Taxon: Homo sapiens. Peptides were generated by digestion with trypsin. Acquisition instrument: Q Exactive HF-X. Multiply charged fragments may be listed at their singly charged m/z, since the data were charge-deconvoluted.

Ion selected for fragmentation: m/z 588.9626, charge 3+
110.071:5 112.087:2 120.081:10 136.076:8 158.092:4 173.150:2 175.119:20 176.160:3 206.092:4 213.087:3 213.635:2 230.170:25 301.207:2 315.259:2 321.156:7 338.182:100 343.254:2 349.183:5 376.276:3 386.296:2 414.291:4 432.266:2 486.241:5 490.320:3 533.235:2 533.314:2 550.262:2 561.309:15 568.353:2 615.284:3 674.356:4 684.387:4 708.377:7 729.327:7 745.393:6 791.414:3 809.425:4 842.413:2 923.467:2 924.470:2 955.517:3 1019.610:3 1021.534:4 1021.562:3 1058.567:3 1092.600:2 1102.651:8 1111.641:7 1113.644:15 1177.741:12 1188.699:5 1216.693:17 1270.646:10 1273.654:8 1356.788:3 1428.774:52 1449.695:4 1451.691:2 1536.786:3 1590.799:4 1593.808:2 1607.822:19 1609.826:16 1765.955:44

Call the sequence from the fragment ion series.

Precursor neutral mass is 1763.866 Da (m/z 588.9626, charge state 3+).

From the C-terminus, the y series, with water plus one proton (19.018) as its origin:
y1 175.119: +156.101 = R
y3 349.183: +174.064 = a mass that would fit S + S
y4 486.241: +137.058 = H
y5 615.284: +129.043 = E
y6 729.327: +114.043 = N
y7 842.413: +113.086 = L/I
Spacing between the final y ion and MH+: 922.46 = a gap (residues unknown)

b ions, from the N-terminus, starting at a proton (1.007):
b2 432.266: +431.259 = a gap that could be A + M, or T + T, after taking off the terminal +229.16
b3 561.309: +129.043 = E
b4 708.377: +147.068 = F
b5 809.425: +101.048 = T
b6 923.467: +114.042 = N

From these steps alone: [gap 431.259]EFTNLNEH[gap 174.064]R. L is written for L/I.

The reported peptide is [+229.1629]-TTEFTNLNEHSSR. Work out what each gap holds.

[+229.1629]-TT weighs 431.258, for the gap of 431.259.
SS weighs 174.064, for the gap of 174.064.
The peptide's calculated mass is 1763.864 Da.

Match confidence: 0.99
Peak assignments: 110.071: immonium H, 112.087: immonium R-NH3, 120.081: immonium F, 158.092: y1-NH3, 175.119: y1, 230.170: cleaved tag, 349.183: y3, 432.266: b2, 486.241: y4, 533.314: a3, 561.309: b3, 615.284: y5, 708.377: b4, 729.327: y6, 791.414: b5-H2O, 809.425: b5, 842.413: y7, 923.467: b6, 924.470: b6 isotope